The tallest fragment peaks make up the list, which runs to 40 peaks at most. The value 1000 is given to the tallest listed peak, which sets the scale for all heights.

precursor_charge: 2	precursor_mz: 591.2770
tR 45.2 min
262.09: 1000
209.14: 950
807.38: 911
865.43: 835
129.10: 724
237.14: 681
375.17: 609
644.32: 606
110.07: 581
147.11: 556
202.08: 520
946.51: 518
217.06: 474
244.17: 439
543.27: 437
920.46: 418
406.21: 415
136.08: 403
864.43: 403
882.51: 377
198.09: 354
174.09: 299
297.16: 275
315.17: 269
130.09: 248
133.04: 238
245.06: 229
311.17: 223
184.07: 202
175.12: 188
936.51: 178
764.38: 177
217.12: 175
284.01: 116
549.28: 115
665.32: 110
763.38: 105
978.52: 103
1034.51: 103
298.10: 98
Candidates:
- M(+15.99)NLYTHC(+57.02)VK	0.99
Molecular formula: C50H80N14O15S2
Calculated monoisotopic mass: 1180.5369 Da
Intensity explained: 52%
Bonds covered: 7 of 8
Protein: BLOC-3 complex member HPS4 (HPS4, Q9NQG7)
Order not shown by the fragments: C7-V8
Identified fragments: 110.07: imm H, 129.10: y1-H2O, 130.09: y1-NH3, 133.04: imm C(cam), 136.08: imm Y, 147.11: y1, 198.09: b2-CH4SO, 245.06: b2-NH3, 262.09: b2, 298.10: internal HC(+57.02), 311.17: b3-CH4SO, 375.17: b3, 406.21: y3, 543.27: y4, 644.32: y5, 807.38: y6, 920.46: y7, 1034.51: y8

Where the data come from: organism=Homo sapiens. Conditions of this sample: strain: HEK293T; material: cells; method: Q Exactive, data-dependent MS/MS. enzyme=trypsin. The fragmentation method was HCD.